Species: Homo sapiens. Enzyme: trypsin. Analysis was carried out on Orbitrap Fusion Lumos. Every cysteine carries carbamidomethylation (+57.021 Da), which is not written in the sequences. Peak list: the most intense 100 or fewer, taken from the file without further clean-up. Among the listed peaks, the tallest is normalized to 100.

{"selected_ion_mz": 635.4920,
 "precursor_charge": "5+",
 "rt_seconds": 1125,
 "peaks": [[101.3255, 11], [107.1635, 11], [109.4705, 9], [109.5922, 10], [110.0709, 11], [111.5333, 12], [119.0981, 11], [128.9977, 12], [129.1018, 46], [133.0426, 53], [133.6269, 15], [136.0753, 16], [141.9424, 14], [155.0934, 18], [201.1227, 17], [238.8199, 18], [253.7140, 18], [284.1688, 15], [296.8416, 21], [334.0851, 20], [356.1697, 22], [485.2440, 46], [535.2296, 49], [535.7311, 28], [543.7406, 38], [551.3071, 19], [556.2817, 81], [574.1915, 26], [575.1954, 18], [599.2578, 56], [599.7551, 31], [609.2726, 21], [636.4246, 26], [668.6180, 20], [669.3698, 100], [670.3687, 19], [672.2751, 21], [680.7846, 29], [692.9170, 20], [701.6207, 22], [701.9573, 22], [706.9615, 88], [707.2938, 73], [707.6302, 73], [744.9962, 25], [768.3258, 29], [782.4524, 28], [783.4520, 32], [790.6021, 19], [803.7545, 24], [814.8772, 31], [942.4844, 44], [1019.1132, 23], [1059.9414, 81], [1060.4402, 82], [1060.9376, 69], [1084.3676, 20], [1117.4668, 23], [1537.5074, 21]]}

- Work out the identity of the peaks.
  669.3698 is y6; 706.9615 is b19^3+; 1060.4402 is b19^2+ M+1; 556.2817 is y5; 1059.9414 is b19^2+; 707.2938 is b19^3+ M+1; 707.6302 is b19^3+ M+2; 1060.9376 is b19^2+ M+2; 599.2578 is b10^2+; 133.0426 is immonium C(cam); 535.2296 is b9^2+; 485.2440 is y4; 129.1018 is y1-H2O; 942.4844 is y8; 599.7551 is b10^2+ M+1; 814.8772 is y15^2+; 680.7846 is b11^2+; 782.4524 is y7; 535.7311 is b9^2+ M+1; 574.1915 is int(PGGCSD); 356.1697 is b6^2+; 672.2751 is b11-NH3^2+; 668.6180 is b18^3+; 551.3071 is b5; 670.3687 is y6 M+1; 575.1954 is int(PGGCSD) M+1; 136.0753 is immonium Y; 284.1688 is y2; 110.0709 is immonium H

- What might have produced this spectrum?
  VRSHACENDQYGKPGGCSDICLLANSHK (prob. 99%)

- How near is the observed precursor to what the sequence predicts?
  The deviation from the calculated m/z of 635.4920 is 0.0 ppm.

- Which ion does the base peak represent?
  m/z: 669.3698 | Ion: y6 | Description: the last 6 residues (LANSHK), charge 1+

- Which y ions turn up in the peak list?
  y2, y4, y5, y6, y7, y8 and y15.